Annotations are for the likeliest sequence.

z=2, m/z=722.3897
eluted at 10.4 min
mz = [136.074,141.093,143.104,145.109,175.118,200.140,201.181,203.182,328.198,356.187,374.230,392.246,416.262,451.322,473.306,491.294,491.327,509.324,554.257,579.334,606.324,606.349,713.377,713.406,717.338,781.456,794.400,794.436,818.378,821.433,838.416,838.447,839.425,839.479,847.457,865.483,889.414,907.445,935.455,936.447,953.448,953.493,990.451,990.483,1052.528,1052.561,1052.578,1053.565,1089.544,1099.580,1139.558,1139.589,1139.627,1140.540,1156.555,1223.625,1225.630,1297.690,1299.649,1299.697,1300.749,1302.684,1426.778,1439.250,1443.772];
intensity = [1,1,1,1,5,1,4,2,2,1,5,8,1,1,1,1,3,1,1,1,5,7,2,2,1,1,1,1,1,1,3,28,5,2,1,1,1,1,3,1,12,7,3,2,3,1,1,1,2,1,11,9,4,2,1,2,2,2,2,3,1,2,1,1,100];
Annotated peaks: 175.118 [y1], 416.262 [y4], 579.334 [y5], 838.447 [y8], 1052.528 [y10], 392.246 [b1], 606.349 [b3], 328.198 [y3-NH3], 935.455 [y9-H2O], 936.447 [y9-NH3], 473.306 [b2-H2O], 847.457 [b6-H2O], 1139.558 [b9-NH3], 713.377 [precursor-H2O 2+], 1443.772 [precursor], 136.074 [immonium Y]
Candidates, best first:
* [iTRAQ8plex]-SVN[Deamidated]GTTYAGLR | 0.99
Elemental formula: C55[13C]7H102N17[15N]O21 | Bond coverage: 5 of 10 | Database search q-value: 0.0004

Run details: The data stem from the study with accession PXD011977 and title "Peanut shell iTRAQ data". The sample analysed here came from Arachis hypogaea. The proteins had been digested by trypsin. Spectra from TripleTOF 5600.